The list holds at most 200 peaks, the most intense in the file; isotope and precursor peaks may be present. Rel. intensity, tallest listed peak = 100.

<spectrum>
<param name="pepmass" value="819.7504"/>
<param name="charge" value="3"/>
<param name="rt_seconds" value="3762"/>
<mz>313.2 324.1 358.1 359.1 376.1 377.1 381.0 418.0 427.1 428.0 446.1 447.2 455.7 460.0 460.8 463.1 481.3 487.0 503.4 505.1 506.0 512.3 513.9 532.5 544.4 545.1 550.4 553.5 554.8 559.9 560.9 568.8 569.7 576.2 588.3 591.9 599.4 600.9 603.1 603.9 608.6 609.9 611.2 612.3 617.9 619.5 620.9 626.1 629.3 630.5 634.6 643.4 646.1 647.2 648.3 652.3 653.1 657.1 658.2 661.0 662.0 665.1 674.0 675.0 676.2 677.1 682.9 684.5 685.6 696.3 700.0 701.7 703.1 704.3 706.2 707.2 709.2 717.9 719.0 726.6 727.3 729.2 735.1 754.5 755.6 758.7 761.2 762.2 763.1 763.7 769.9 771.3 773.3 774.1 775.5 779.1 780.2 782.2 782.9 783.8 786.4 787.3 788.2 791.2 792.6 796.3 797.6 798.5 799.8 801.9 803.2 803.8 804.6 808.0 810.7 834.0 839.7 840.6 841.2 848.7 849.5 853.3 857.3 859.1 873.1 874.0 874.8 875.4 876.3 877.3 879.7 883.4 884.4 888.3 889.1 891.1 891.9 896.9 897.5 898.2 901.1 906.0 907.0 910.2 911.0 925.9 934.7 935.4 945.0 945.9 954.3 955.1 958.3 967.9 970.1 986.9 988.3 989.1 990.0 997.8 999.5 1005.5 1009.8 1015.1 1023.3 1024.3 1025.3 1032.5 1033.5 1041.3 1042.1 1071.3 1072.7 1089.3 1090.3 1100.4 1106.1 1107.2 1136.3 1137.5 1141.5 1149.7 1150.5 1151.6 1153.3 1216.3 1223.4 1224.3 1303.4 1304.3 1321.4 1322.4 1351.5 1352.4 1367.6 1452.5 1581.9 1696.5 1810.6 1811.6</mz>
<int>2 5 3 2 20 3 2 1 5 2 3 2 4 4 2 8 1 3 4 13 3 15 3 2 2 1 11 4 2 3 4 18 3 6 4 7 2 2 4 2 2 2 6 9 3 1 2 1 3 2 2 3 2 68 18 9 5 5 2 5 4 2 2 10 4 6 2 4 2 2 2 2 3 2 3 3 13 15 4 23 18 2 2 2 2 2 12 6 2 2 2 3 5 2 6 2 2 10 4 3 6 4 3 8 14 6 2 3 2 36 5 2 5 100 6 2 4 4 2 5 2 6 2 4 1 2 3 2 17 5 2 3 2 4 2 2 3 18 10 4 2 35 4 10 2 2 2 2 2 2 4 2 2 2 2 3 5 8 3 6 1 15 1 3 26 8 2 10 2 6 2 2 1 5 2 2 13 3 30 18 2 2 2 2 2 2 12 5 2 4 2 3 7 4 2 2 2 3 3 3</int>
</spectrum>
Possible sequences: {"[+229.1629]-QFSNM[+15.9949]GLLSQTEDNPSSK[+229.1629]": "confident, 99%"}
Precursor error: +1.4 ppm | Backbone bonds with an ion: 14 of 17 | Protein match: Trinucleotide repeat-containing gene 6B protein (TNRC6B, Q9UPQ9) | Residues: 1065-1082 | Species: Homo sapiens | Precursor neutral mass: 2456.229 Da
Labelled peaks: 376.1 [y1 +K[+229.1629]]; 463.1 [y2 +S]; 647.2 [y4 +PS]; 761.2 [y5 +N]; 876.3 [y6 +D]; 1321.4 [y10]; 505.1 [b2 +[+229.1629]-QF]; 706.2 [b4 +SN]; 853.3 [b5 +M[+15.9949]]; 910.2 [b6 +G]; 1023.3 [b7 +L]; 512.3 [b7^2]; 1136.3 [b8 +L]; 568.8 [b8^2]; 1223.4 [b9 +S]; 612.3 [b9^2]; 1351.5 [b10 +Q]; 1452.5 [b11 +T]; 726.6 [b11^2]; 1696.5 [b13 +ED]; 1810.6 [b14 +N]; 906.0 [b14^2]; 446.1 [y2-17]; 988.3 [y7-17]; 1089.3 [y8-17]; 652.3 [y10-18^2]; 782.2 [b12-18^2]; 896.9 [b14-18^2]; 1032.5 [b17-18^2]; 709.2 [y11-17^2 or y11-18^2]; 717.9 [y11^2 or b11-18^2]; 377.1 [y1 iso1]; 506.0 [b2 iso1]; 648.3 [y4 iso1]; 762.2 [y5 iso1]; 877.3 [y6 iso1]; 911.0 [b6 iso1]; 1024.3 [b7 iso1]; 1090.3 [y8-17 iso1]; 1137.5 [b8 iso1]; 1224.3 [b9 iso1]; 1352.4 [b10 iso1]; 1811.6 [b14 iso1]

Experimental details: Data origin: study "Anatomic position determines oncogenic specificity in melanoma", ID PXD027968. The material is from Homo sapiens. The sample: strain: WM3918; material: melanoma cells; genotype: CRKL overexpression; extract: anti-V5 immunoprecipitation; multiplexed groups: V5-tagged CRKL bait (6 replicates) and untagged CRKL control (5 replicates). Digestion was done with trypsin. The instrument was Orbitrap Fusion Lumos, and the fragmentation method was CID. Low-resolution MS/MS; allow 0.5 m/z on fragment masses.